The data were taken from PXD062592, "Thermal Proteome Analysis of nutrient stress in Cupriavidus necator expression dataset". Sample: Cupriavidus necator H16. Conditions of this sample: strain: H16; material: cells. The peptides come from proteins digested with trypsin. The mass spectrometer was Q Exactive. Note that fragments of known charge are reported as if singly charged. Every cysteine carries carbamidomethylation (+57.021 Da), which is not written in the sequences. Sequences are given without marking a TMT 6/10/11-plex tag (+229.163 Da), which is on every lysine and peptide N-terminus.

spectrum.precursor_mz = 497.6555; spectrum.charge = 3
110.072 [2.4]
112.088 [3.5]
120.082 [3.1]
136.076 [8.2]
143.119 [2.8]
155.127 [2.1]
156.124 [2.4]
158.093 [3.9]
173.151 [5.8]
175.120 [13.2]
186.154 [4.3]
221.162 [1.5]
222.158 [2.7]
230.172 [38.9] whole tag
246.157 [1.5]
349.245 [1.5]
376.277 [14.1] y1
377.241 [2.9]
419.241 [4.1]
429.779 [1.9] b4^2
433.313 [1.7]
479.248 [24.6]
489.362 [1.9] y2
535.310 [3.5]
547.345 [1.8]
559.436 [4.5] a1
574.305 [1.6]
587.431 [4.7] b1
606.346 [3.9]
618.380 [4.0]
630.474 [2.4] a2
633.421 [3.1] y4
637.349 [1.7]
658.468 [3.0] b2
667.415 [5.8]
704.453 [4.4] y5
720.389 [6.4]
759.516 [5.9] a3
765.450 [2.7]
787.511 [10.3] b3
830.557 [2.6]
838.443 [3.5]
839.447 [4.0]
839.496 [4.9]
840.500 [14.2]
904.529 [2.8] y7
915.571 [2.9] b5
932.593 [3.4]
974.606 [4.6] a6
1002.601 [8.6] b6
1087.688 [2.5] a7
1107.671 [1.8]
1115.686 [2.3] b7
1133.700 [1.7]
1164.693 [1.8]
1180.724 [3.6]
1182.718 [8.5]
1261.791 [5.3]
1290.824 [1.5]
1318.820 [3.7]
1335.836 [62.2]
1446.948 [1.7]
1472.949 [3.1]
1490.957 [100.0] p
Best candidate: KAEAGSIK [high, 99%]
Mass error: +0.7 ppm
Share of listed intensity explained: 47%
Bonds covered: 7 of 7
From protein: 3-dehydroquinate synthase (aroB, Q0K669)
Protein's organism: Cupriavidus necator
Order not fixed by the main ion series: none